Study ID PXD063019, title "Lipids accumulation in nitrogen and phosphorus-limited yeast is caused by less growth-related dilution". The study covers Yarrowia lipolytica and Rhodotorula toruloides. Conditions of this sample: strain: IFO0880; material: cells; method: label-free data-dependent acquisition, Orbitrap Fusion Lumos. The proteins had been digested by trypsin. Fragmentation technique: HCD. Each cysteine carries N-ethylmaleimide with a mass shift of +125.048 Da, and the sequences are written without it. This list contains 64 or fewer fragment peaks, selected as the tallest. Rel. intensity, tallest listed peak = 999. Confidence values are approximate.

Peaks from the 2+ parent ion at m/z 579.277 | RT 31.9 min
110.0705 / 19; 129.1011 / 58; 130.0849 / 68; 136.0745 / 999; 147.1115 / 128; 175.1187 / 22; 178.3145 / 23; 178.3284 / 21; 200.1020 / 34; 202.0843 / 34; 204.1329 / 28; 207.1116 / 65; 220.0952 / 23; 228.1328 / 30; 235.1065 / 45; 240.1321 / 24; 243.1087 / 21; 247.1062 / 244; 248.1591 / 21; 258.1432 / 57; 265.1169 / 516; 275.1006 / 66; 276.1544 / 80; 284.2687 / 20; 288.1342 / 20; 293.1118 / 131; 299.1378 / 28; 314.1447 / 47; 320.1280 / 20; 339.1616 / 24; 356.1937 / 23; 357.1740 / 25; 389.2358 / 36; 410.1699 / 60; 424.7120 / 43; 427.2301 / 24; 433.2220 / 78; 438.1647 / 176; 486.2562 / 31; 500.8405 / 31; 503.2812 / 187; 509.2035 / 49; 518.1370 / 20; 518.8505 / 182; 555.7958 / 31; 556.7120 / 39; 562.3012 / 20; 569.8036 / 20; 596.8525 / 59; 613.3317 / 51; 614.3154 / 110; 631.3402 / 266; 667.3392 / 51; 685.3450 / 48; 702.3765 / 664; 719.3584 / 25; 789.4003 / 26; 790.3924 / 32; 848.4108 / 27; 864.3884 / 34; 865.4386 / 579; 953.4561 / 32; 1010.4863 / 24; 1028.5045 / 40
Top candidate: EYYAQNLEK
Match confidence: near certain
PTMs: none; Chemical formula: C52H76N12O18; Calculated mass: 1156.5401 Da; Matched intensity: 80%; Order taken from the database: none
Explained peaks: [(129.10, "y1-H2O"), (130.08, "y1-NH3"), (136.07, "immonium Y"), (147.11, "y1"), (200.10, "int AQ"), (207.11, "int YA-CO"), (228.13, "int NL"), (235.11, "int YA"), (243.11, "int QN"), (258.14, "y2-H2O"), (265.12, "a2"), (275.10, "b2-H2O"), (276.15, "y2"), (293.11, "b2"), (314.14, "int AQN"), (356.19, "int QNL"), (357.17, "int NLE"), (389.24, "y3"), (424.71, "y7-NH3^2+"), (427.23, "int AQNL"), (433.22, "y7^2+"), (438.16, "b3-H2O"), (486.26, "y4-NH3"), (503.28, "y4"), (509.20, "b4-H2O"), (613.33, "y5-H2O"), (614.32, "y5-NH3"), (631.34, "y5"), (685.35, "y6-NH3"), (702.38, "y6"), (848.41, "y7-NH3"), (864.39, "b7-H2O"), (865.44, "y7"), (1010.49, "y8-H2O"), (1028.50, "y8")]